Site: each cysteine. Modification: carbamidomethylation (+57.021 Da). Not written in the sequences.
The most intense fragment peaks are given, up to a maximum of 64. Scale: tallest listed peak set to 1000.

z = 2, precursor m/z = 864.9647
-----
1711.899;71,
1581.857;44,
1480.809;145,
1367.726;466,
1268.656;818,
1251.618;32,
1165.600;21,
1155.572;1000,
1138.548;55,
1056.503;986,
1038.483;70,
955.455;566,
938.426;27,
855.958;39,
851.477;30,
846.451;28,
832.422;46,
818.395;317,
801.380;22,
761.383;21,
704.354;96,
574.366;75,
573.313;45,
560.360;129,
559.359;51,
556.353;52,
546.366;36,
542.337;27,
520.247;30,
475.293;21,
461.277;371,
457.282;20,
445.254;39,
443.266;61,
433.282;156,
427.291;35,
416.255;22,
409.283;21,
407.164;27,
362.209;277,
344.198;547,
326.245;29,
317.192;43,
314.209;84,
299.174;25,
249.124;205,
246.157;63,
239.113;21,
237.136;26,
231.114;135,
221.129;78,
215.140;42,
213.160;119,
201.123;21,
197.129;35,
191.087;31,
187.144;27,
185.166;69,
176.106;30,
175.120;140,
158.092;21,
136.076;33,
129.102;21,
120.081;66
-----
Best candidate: FTIVIVTHNMQQAAR
Chance of being right: 99%
Modified residues: none | Monoisotopic mass: 1727.9141 Da | Intensity explained: 91% | Backbone bonds with an ion: 14 of 14 | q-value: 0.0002 | Taxon: Streptomyces rimosus | Precursor neutral mass: 1727.915 Da | Stretches of unproven order: none
Peak annotations: 120.081 [F immonium] | 158.092 [y1-NH3] | 175.120 [y1] | 185.166 [internal IV-CO] | 187.144 [internal TI-CO] | 197.129 [internal TI-H2O] | 201.123 [internal VT] | 213.160 [internal IV] | 215.140 [internal TI] | 221.129 [a2] | 231.114 [b2-H2O] | 239.113 [internal TH] | 246.157 [y2] | 249.124 [b2] | 314.209 [internal TIV] | 317.192 [y3] | 326.245 [internal IVI] | 344.198 [b3-H2O] | 362.209 [b3] | 427.291 [internal TIVI] | 433.282 [a4] | 443.266 [b4-H2O] | 445.254 [y4] | 461.277 [b4] | 520.247 [y9-NH3^2+] | 546.366 [a5] | 556.353 [b5-H2O] | 573.313 [y5] | 574.366 [b5] | 704.354 [y6] | 818.395 [y7] | 855.958 [precursor-H2O^2+] | 938.426 [y8-NH3] | 955.455 [y8] | 1038.483 [y9-H2O] | 1056.503 [y9] | 1138.548 [y10-NH3] | 1155.572 [y10] | 1268.656 [y11] | 1367.726 [y12] | 1480.809 [y13] | 1581.857 [y14]

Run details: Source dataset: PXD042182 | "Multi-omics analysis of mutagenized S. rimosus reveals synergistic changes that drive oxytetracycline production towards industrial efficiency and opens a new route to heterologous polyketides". Organism: Streptomyces rimosus subsp. rimosus. Conditions of this sample: material: cells. The peptides result from digestion with trypsin. What were the spectra measured on? Q Exactive HF. The software merged each recognised isotope cluster into one peak at charge 1.